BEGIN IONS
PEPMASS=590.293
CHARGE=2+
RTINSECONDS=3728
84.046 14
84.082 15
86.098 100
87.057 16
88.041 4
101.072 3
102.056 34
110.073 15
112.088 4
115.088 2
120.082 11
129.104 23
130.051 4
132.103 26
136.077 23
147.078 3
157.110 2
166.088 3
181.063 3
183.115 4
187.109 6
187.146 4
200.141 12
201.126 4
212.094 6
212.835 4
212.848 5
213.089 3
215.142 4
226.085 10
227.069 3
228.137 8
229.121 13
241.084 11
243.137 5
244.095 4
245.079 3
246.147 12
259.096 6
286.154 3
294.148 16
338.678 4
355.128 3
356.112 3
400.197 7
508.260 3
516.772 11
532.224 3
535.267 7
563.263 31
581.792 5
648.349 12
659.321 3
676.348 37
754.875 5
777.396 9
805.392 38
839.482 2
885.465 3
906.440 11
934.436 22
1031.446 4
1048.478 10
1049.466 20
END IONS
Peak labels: 132.103 -> y1 +L, 246.147 -> y2 +N, 286.154 -> b2 +RE, 400.197 -> b3 +N, 563.263 -> b4 +Y, 676.348 -> b5 +L, 338.678 -> b5++, 805.392 -> b6 +E, 934.436 -> b7 +E, 1048.478 -> b8 +N, 228.137 -> y2-H2O, 229.121 -> y2-NH3, 659.321 -> b5-NH3, 1031.446 -> b8-NH3, 535.267 -> a4, 648.349 -> a5, 777.396 -> a6, 906.440 -> a7, 215.142 -> int LE-CO, 226.085 -> int EN-H2O, 241.084 -> int EE-H2O, 243.137 -> int LE, 244.095 -> int EN, 259.096 -> int EE, 84.046 -> imm E-H2O, 86.098 -> imm L/I, 87.057 -> imm N, 102.056 -> imm E, 112.088 -> imm R-NH3, 136.077 -> imm Y
Match: RENYLEENL
Match probability: 99%
Also possible: none in contention
Modifications: none
Calculated mass: 1178.5568 Da
Explained intensity: 69%
Backbone bonds with an ion: 7 of 8
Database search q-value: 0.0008
Source protein: ATP-dependent RNA helicase DHX30 (DHX30, Q7L2E3)
Position in protein: 958-966
Protein's organism: Homo sapiens
Precursor neutral mass: 1178.571 Da

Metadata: The sample originates from Homo sapiens. Conditions of this sample: strain: HAP1; material: cultured cells; extract: HLA class I immunopeptides (W6/32 immunoprecipitation). No protease was used to prepare these peptides. Note that the data were acquired on Q Exactive HF with HCD fragmentation.